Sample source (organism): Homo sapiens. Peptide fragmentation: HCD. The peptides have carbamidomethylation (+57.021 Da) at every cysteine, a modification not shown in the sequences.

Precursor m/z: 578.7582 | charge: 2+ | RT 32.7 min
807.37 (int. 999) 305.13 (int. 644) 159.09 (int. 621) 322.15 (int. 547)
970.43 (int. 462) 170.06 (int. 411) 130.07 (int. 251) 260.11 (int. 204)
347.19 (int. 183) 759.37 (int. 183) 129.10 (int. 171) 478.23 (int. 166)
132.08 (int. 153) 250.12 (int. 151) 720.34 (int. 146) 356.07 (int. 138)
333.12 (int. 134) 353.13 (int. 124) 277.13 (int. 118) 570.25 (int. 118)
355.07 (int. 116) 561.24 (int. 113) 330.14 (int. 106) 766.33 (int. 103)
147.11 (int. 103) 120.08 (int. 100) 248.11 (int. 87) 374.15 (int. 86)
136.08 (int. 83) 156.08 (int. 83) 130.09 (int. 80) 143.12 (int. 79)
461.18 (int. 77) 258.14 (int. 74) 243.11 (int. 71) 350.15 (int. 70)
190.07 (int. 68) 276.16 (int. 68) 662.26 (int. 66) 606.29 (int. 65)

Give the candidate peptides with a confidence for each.
1. WYSNQMAEK (confidence 99%)

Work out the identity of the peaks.
147.11 y1 +K | 276.16 y2 +E | 347.19 y3 +A | 478.23 y4 +M | 606.29 y5 +Q | 720.34 y6 +N | 807.37 y7 +S | 970.43 y8 +Y | 350.15 b2 +WY | 129.10 y1-H2O | 130.09 y1-NH3 | 258.14 y2-H2O | 662.26 b5-NH3 | 322.15 a2 | 570.25 precursor-NH3²⁺ | 243.11 internal-NQ | 260.11 internal-QM | 330.14 internal-SNQ | 374.15 internal-NQM | 461.18 internal-SNQM | 136.08 Imm-Y | 159.09 Imm-W